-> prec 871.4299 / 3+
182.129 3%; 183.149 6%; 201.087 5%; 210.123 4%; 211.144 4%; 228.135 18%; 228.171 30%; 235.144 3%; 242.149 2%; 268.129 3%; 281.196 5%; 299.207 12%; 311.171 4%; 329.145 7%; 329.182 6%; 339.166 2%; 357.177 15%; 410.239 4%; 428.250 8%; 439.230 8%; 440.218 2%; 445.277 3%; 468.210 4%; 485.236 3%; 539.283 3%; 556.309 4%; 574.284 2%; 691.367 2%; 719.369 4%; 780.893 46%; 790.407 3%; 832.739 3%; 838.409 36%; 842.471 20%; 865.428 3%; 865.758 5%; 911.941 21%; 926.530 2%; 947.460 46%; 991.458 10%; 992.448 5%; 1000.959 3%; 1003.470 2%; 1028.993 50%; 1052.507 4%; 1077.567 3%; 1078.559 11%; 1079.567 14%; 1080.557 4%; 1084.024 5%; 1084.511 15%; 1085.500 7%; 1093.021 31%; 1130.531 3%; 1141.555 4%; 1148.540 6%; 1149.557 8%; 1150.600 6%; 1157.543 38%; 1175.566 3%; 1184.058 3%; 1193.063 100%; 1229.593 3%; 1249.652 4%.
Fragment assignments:
439.23: y3+ +YTR
991.46: y7+
574.28: y8++ +R
780.89: y12++
838.41: y13++ +D
911.94: y14++ +F
947.46: y15++ +A
1028.99: y16++ +Y
1093.02: y17++ +Q
1157.54: y18++ +E
1193.06: y19++ +A
228.17: b2+ +VK
299.21: b3+ +A
428.25: b4+ +E
556.31: b5+ +Q
719.37: b6+ +Y
790.41: b7+ +A
1052.51: b9+ +FD
1130.53: y8-NH3+
1229.59: y9-NH3+
1084.02: y17-H2O++
1084.51: y17-NH3++
1148.54: y18-H2O++
1184.06: y19-H2O++
211.14: b2-NH3+
281.20: b3-H2O+
410.24: b4-H2O+
539.28: b5-NH3+
865.43: p-H2O+++
865.76: p-NH3+++
201.09: int(AE)
228.14: int(QV)
311.17: int(KAE-H2O)
329.15: int(AEQ)
329.18: int(KAE)
Call: VKAEQYAFDSQVVRPYYEYTR
Confidence: 0.99
Modified residues: none
Molecular formula: C120H174N30O36
Backbone bonds with an ion: 11 of 20
Organism: Myxococcus xanthus
Neutral mass: 2611.268 Da
Order not shown by the fragments: V1-K2, S10-V13, P15-E18, Y19-R21

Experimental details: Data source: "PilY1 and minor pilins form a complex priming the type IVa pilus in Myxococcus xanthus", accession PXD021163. The sample under study is from Myxococcus xanthus DK 1622. Sample conditions: strain: DK1622 derivative. Proteolysis was carried out with trypsin. The instrument in this experiment was Q Exactive.